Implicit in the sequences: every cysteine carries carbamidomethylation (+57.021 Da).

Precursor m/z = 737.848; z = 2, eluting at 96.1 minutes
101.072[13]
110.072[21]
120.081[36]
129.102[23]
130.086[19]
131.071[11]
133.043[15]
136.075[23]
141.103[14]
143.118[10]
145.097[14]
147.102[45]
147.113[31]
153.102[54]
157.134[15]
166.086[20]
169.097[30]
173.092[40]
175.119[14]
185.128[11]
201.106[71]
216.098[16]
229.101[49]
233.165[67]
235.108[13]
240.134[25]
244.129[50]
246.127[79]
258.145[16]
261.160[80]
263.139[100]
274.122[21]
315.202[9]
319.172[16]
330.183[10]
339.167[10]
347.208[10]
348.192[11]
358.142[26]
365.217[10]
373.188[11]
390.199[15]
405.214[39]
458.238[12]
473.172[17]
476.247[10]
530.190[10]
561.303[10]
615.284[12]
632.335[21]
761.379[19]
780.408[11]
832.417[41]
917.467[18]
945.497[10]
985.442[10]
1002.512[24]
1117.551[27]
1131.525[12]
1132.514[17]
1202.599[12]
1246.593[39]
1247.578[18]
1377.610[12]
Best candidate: PMEDGLAEAIESGR [0.99]
Modifications: none
Share of listed intensity explained: 26%
Cleavages seen: 10 of 13
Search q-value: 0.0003
Protein's organism: Chlamydomonas reinhardtii
Measured neutral mass: 1473.681 Da
Residues whose order the peaks leave open: P1-M2, I10-E11, S12-G13
Peak identities:
101.072[13] = ?
110.072[21] = ?
120.081[36] = ?
129.102[23] = ?
130.086[19] = ?
131.071[11] = ?
133.043[15] = ?
136.075[23] = ?
141.103[14] = ?
143.118[10] = ?
145.097[14] = ?
147.102[45] = ?
147.113[31] = ?
153.102[54] = ?
157.134[15] = ?
166.086[20] = ?
169.097[30] = ?
173.092[40] = ?
175.119[14] = y(1)
185.128[11] = ?
201.106[71] = a(2)
216.098[16] = ?
229.101[49] = b(2)
233.165[67] = ?
235.108[13] = ?
240.134[25] = ?
244.129[50] = ?
246.127[79] = ?
258.145[16] = ?
261.160[80] = ?
263.139[100] = ?
274.122[21] = ?
315.202[9] = ?
319.172[16] = y(3)
330.183[10] = ?
339.167[10] = ?
347.208[10] = ?
348.192[11] = ?
358.142[26] = b(3)
365.217[10] = ?
373.188[11] = ?
390.199[15] = ?
405.214[39] = ?
458.238[12] = ?
473.172[17] = b(4)
476.247[10] = ?
530.190[10] = b(5)
561.303[10] = y(5)
615.284[12] = y(12)-NH3++
632.335[21] = y(6)
761.379[19] = y(7)
780.408[11] = ?
832.417[41] = y(8)
917.467[18] = ?
945.497[10] = y(9)
985.442[10] = ?
1002.512[24] = y(10)
1117.551[27] = y(11)
1131.525[12] = ?
1132.514[17] = ?
1202.599[12] = ?
1246.593[39] = y(12)
1247.578[18] = ?
1377.610[12] = ?

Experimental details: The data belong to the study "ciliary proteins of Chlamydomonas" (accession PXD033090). Sample source (organism): Chlamydomonas reinhardtii. The sample: strain: 21gr (CC-1690, mt+); genotype: wild type; material: cilia. The peptides result from digestion with trypsin. Tandem mass spectra were obtained on Q Exactive HF by means of HCD fragmentation.